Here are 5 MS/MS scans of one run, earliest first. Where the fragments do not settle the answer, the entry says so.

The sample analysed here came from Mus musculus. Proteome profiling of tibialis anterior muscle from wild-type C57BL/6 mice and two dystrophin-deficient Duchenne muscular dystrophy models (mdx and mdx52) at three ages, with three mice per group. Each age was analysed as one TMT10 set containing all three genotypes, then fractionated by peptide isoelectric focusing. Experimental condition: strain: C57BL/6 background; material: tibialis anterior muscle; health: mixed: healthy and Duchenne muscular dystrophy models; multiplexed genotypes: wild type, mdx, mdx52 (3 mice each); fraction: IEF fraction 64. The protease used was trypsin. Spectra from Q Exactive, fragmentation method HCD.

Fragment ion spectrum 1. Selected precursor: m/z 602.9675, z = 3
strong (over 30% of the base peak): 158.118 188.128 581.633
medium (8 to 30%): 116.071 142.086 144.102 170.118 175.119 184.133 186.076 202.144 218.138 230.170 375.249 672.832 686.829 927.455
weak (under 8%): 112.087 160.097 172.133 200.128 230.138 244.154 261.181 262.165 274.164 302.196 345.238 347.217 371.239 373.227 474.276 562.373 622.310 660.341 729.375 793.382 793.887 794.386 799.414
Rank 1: [TMT6plex]-E[Methyl]TGERPSNEEIM[Oxidation]R (40%)
Neutral mass: 1805.881 Da
Fragment ions: imm. R-NH3 112.09 | y1 175.12 | cleaved tag 230.17 | y3-CH4SO 371.24 | b1 373.23 | b2 474.28 | precursor-CH4SO 3+ 581.63 | b9 2+ 622.31 | b4 660.34 | b10 2+ 686.83 | b5-NH3 799.41 | y8-CH4SO 927.46

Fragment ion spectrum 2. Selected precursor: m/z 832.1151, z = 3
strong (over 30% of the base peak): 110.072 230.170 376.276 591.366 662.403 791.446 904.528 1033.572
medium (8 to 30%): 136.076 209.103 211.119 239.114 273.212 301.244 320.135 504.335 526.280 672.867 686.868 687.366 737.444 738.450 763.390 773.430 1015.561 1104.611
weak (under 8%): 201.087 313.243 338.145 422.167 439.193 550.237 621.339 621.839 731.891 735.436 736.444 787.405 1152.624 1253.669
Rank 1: no peptide assigned
Neutral mass: 2493.323 Da

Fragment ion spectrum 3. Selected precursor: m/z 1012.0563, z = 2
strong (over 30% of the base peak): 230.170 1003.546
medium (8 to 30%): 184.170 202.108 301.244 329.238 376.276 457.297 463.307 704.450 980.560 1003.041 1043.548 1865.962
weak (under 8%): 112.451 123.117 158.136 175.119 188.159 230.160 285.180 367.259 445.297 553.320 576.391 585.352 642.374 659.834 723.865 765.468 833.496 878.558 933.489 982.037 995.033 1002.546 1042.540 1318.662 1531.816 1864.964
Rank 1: [TMT6plex]-VQQGERDFEQISK[TMT6plex] selected as M+1 (99%)
PTMs: a TMT 6/10/11-plex tag on the N-terminus and a TMT 6/10/11-plex tag on K13 | Formula: C82[13C]8H146N22[15N]2O28 | Theoretical neutral mass: 2021.0947 Da | Neutral mass: 2022.098 Da (M+1 peak)
Fragment ions: cleaved tag 230.17 | a1 301.24 | b1 329.24 | y1 376.28 | y2-H2O 445.30 | b2 457.30 | y2 463.31 | y3 576.39 | b3 585.35 | b4 642.37 | b9 2+ 659.83 | y4 704.45 | b10 2+ 723.87 | y5 833.50 | y6 980.56 | precursor-H2O 2+ 1002.55 | precursor-NH3 2+ 1003.04 | precursor-NH3 2+ iso1 1003.55 | b7 1042.54 | b7 iso1 1043.55 | b9 1318.66

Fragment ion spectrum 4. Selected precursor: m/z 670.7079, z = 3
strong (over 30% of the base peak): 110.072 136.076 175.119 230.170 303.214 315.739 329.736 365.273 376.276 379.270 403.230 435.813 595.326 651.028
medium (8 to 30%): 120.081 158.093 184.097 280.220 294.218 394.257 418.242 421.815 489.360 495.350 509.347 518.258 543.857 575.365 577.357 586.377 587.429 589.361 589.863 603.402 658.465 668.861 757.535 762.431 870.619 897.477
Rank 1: [TMT6plex]-K[TMT6plex]AVLFC[Carbamidomethyl]LSDDK[Succinyl]R (70%)
Neutral mass: 2009.102 Da
Fragment ions: imm. F 120.08 | y1-NH3 158.09 | y1 175.12 | cleaved tag 230.17 | b1 2+ 294.22 | b2 2+ 329.74 | b3 2+ 379.27 | y2 403.23 | b4 2+ 435.81 | b5 2+ 509.35 | y3 518.26 | b1 587.43 | b6 2+ 589.36 | b6 2+ iso1 589.86 | b2 658.47 | b3 757.54 | b4 870.62

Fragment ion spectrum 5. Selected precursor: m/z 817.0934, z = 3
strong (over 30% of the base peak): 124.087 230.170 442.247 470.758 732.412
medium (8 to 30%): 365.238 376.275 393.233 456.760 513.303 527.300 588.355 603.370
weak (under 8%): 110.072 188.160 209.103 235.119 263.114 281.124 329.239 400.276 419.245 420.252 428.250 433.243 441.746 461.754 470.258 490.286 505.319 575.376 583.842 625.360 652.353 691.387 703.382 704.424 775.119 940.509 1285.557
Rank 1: none found
Neutral mass: 2448.258 Da